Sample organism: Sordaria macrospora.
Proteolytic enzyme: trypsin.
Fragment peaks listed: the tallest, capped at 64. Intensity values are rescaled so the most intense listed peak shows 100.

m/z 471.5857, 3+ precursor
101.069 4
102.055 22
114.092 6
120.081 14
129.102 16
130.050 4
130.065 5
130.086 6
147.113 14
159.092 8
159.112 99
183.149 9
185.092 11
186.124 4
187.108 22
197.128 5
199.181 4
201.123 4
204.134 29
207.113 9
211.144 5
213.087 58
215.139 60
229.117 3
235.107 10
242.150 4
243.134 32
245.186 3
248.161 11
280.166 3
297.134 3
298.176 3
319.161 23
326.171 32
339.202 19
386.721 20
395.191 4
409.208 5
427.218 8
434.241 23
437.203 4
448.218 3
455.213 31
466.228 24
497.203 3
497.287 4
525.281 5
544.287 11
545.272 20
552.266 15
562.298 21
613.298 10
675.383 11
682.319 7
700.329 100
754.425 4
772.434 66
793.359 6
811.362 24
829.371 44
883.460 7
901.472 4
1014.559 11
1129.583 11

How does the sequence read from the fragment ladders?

Precursor record: m/z 471.5857 | charge 3+ | neutral mass 1411.735 Da.

Stepping through the y ions from the C-terminus, beginning from water plus a proton (19.018):
y1 147.113: +128.095 = K
y2 248.161: +101.048 = T
y3 434.241: +186.080 = W
y4 562.298: +128.057 = Q
y5 675.383: +113.085 = L/I
y6 772.434: +97.051 = P
y7 901.472: +129.038 = E
y8 1014.559: +113.087 = L/I
y9 1129.583: +115.024 = D
From: last y ion; to: whole peptide (MH+); difference: 283.16 = an unassigned stretch

That gives [283.16]DLEPLQWTK; these steps do not settle the rest. L is written for L/I.

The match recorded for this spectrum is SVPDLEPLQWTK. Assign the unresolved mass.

SVP accounts for the 283.16 gap (calc. 283.153).
Its calculated mass is 1411.735 Da, and the precursor gives 1411.735.

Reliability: 99%
Annotation:
mz,ion
102.055,E immonium
129.102,y1-H2O
130.086,y1-NH3
147.113,y1
159.092,W immonium
159.112,a2
187.108,b2
248.161,y2
326.171,internal PDL
339.202,internal PLQ
386.721,y6^2
434.241,y3
455.213,internal PDLE
525.281,internal PLQW
544.287,y4-H2O
545.272,y4-NH3
552.266,internal PDLEP
562.298,y4
675.383,y5
754.425,y6-H2O
772.434,y6
883.460,y7-H2O
901.472,y7
1014.559,y8
1129.583,y9